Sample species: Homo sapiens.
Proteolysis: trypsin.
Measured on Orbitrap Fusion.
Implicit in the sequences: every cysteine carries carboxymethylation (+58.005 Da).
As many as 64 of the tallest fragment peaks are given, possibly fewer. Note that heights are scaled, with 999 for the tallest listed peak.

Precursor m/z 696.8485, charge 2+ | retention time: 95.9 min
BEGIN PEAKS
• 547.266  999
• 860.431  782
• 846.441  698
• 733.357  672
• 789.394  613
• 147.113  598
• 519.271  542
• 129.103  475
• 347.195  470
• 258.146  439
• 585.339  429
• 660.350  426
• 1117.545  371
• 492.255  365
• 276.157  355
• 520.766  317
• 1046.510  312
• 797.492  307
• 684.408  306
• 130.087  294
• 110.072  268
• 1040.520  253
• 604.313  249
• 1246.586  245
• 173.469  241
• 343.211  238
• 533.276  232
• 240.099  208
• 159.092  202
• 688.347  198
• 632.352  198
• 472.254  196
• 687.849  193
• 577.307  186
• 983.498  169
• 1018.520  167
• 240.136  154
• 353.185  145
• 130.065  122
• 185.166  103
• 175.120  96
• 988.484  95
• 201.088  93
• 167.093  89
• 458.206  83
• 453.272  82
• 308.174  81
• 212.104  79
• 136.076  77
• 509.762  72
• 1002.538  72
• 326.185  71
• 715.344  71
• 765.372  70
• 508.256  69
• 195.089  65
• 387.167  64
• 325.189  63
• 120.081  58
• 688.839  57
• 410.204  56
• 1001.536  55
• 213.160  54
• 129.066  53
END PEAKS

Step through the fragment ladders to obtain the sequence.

The neutral mass calculated from the precursor m/z 696.8485 and charge 2+ is 1391.682 Da.

y series, read from the C-terminus, beginning at water plus a proton (19.018):
y1 147.113: +128.095 = K
y2 276.157: +129.044 = E
y3 347.195: +71.038 = A
y4 533.276: +186.081 = W
y5 604.313: +71.037 = A
y6 733.357: +129.044 = E
y7 846.441: +113.084 = L/I
y8 983.498: +137.057 = H
y9 1040.520: +57.022 = G
Difference between MH+ and the last y ion: 352.17 = a gap, not read here

b series, N-terminal end first, starting from the mass of a proton (1.007):
b(n) 240.099: +239.092 = a gap, not read here
b(n) 353.185: +113.086 = L/I
b(n) 410.204: +57.019 = G
b(n) 547.266: +137.062 = H
b(n) 660.350: +113.084 = L/I
b(n) 789.394: +129.044 = E
b(n) 860.431: +71.037 = A
b(n) 1046.510: +186.079 = W
b(n) 1117.545: +71.035 = A
b(n) 1246.586: +129.041 = E
Between the last b ion and the whole peptide (MH+ - H2O): 128.09 = K

That gives [gap 239.092]LGHLEAWAEK; these steps do not settle the rest. Read L as L or I.

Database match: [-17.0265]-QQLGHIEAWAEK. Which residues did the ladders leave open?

[-17.0265]-QQ weighs 239.091, for the gap of 239.092.
Peptide mass: 1391.683 Da (calculated).

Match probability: 99%
Assigned peaks: 147.11 y(1); 276.16 y(2); 347.20 y(3); 533.28 y(4); 604.31 y(5); 733.36 y(6); 846.44 y(7); 983.50 y(8); 492.26 y(8)(2+); 1040.52 y(9); 520.77 y(9)(2+); 577.31 y(10)(2+); 240.10 b(2); 353.19 b(3); 410.20 b(4); 547.27 b(5); 660.35 b(6); 789.39 b(7); 860.43 b(8); 1046.51 b(9); 1117.55 b(10); 1246.59 b(11); 129.10 y(1)-H2O; 130.09 y(1)-NH3; 258.15 y(2)-H2O; 715.34 y(6)-H2O; 212.10 a(2); 325.19 a(3); 519.27 a(5); 632.35 a(6); 1018.52 a(9); 687.85 precursor-H2O(2+); 688.35 precursor-NH3(2+); 167.09 int(GH-CO); 195.09 int(GH); 201.09 int(EA); 308.17 int(LGH); 387.17 int(EAW); 458.21 int(EAWA); 110.07 imm(H); 159.09 imm(W)